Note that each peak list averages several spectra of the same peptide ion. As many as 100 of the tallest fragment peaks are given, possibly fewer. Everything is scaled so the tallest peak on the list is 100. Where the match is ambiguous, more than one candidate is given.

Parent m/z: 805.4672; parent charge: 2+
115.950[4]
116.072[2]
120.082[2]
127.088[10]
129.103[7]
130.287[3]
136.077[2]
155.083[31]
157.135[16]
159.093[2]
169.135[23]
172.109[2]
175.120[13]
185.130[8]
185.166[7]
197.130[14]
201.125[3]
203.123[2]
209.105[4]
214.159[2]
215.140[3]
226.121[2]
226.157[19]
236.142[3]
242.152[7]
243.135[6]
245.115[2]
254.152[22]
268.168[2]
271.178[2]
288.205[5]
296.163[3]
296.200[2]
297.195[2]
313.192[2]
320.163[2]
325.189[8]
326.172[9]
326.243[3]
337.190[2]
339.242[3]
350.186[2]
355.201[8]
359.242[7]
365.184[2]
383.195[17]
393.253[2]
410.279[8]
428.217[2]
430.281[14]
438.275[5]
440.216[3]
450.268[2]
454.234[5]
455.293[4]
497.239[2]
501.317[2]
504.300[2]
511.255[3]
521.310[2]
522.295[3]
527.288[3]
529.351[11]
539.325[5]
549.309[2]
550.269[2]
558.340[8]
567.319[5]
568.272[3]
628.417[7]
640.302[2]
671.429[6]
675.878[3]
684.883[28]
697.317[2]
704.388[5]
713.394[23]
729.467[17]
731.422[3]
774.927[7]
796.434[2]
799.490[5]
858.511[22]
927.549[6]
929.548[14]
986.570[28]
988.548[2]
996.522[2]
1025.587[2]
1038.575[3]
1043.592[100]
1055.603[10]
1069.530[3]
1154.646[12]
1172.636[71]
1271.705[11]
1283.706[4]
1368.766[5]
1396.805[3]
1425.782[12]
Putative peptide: LVLEVQ(deam)QQLGGGIVR 85%
Chemical formula: C71H124N20O22
Theoretical neutral mass: 1608.9199 Da
Explained intensity: 7%
Backbone bonds with an ion: 8 of 14
Protein's organism: Escherichia coli
Residues the ladder does not order: L1-L3, V5-Q6, G11-V14
Fragment assignments:
| m/z | ion |
|---|---|
| 175.120 | y1 |
| 185.166 | a2 |
| 326.243 | b3 |
| 455.293 | b4 |
| 501.317 | y5 |
| 558.340 | y6 |
| 671.429 | y7 |
| 799.490 | y8 |
| 927.549 | y9 |

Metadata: Organism of origin: Escherichia coli. Fragmentation method: HCD.